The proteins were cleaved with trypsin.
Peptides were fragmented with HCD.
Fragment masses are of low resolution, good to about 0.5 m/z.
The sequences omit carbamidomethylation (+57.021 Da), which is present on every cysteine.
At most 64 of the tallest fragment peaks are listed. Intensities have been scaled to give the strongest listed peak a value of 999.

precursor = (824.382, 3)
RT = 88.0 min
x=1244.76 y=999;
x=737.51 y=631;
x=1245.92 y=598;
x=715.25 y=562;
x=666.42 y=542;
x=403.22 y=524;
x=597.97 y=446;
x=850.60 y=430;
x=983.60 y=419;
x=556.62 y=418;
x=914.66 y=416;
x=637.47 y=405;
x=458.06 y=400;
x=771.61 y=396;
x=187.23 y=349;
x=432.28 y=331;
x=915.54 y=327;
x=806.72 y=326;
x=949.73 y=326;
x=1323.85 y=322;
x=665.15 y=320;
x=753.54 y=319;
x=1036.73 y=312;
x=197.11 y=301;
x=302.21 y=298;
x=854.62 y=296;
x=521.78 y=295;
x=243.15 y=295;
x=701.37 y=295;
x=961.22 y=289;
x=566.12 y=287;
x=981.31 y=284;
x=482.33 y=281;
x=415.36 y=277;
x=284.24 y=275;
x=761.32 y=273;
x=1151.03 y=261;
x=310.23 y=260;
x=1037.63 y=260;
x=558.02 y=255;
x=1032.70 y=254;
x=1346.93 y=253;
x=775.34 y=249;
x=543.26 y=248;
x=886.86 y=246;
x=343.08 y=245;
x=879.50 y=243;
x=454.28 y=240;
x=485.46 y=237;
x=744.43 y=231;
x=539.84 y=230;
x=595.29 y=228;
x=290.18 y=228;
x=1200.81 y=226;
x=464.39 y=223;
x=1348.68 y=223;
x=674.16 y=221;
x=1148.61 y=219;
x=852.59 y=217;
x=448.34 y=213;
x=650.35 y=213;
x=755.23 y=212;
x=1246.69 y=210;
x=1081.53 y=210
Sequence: RDNLGAGTEYASEADALAAFDEGK
Conf.: 90%
Could also be: none found
Modifications: none
Molecular formula: C104H159N29O41
Monoisotopic mass: 2470.1248 Da
Share of listed intensity explained: 23%
Backbone bonds with an ion: 9 of 23
From protein: DNA-directed RNA polymerase subunit beta' (rpoC, Q9RVW0)
Precursor neutral mass: 2470.124 Da
Fragment assignments: 737.51 [y7], 666.42 [y6], 850.60 [y8], 556.62 [b5], 914.66 [b9], 458.06 [b9++], 1323.85 [y13], 1036.73 [y10], 1037.63 [y10 isotope], 343.08 [b7++], 674.16 [b13-H2O++], 1148.61 [b11], 448.34 [y4]